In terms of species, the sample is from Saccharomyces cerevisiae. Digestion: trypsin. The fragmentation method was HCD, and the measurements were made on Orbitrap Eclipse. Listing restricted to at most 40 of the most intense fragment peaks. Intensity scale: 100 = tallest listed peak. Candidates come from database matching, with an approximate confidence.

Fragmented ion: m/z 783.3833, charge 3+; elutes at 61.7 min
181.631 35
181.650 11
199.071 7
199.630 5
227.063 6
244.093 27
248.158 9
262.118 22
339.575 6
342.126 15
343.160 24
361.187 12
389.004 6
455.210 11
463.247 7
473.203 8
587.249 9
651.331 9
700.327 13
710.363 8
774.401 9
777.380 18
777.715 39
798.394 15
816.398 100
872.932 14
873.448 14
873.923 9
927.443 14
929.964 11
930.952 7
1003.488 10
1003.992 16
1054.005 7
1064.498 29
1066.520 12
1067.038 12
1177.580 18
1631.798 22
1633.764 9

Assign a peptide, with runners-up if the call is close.
1. QDVFNIPDEILHEFSTSQTK: near certain

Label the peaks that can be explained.
b2-NH3 227.063
b2 244.093
y2 248.158
int(FN) 262.118
b3 343.160
int(VFN) 361.187
int(IPDE) 455.210
y4 463.247
b4-NH3 473.203
b5-NH3 587.249
y6 651.331
b6-NH3 700.327
y12++ 710.363
precursor-H2O+++ 777.380
precursor-NH3+++ 777.715
y7 798.394
y14++ 816.398
y15++ 872.932
y8 927.443
y16++ 929.964
y17++ 1003.488
y17++ M+1 1003.992
y9 1064.498
y10 1177.580
y14 1631.798

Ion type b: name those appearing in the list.
b2 and b3.

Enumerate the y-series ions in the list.
y2, y4, y6, y7, y8, y9, y10, y12, y14, y15, y16 and y17.

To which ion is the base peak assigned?
m/z: 816.398 | Ion: y14++ | Description: the last 14 residues (PDEILHEFSTSQTK), charge 2+